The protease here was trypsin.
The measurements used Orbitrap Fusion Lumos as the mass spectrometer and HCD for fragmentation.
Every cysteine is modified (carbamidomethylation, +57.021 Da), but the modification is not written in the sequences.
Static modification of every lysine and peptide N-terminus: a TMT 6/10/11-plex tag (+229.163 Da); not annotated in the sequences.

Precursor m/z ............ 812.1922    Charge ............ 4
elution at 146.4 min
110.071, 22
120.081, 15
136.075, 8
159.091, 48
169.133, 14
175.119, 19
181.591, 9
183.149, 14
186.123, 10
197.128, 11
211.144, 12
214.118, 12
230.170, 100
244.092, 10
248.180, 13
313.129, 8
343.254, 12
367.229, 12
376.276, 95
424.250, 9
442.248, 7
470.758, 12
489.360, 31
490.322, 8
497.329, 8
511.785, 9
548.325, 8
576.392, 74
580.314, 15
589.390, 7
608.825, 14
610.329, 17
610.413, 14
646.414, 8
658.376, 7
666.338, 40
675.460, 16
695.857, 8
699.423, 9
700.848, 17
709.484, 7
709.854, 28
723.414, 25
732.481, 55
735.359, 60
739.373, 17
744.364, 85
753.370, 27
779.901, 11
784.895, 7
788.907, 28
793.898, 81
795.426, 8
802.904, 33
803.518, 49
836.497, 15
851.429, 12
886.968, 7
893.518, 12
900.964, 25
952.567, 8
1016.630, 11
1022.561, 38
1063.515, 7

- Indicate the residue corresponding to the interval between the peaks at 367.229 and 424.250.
  The spacing of 57.021 matches glycine (G), whose residue mass is 57.021.

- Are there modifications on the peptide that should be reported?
  Nope.

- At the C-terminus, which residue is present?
  Lysine, i.e. K.

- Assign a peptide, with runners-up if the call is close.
  HGWILGEHGDSSVPVWSGVNVAGVSLK
Assignment confidence: 0.99

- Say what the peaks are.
  376.276 y1 | 489.360 y2 | 576.392 y3 | 675.460 y4 | 732.481 y5 | 803.518 y6 | 1016.630 y8 | 367.229 b1 | 424.250 b2 | 610.329 b3 | 723.414 b4 | 836.497 b5 | 893.518 b6 | 1022.561 b7 | 511.785 b7^2+ | 580.314 b8^2+ | 608.825 b9^2+ | 666.338 b10^2+ | 709.854 b11^2+ | 753.370 b12^2+ | 802.904 b13^2+ | 851.429 b14^2+ | 900.964 b15^2+ | 700.848 b11-H2O^2+ | 744.364 b12-H2O^2+ | 793.898 b13-H2O^2+ | 169.133 internal VP-CO | 186.123 internal VN-CO | 197.128 internal VP | 214.118 internal VN | 110.071 immonium H | 159.091 immonium W | 230.170 intact tag

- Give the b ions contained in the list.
  b1, b2, b3, b4, b5, b6, b7, b8, b9, b10, b11, b12, b13, b14 and b15.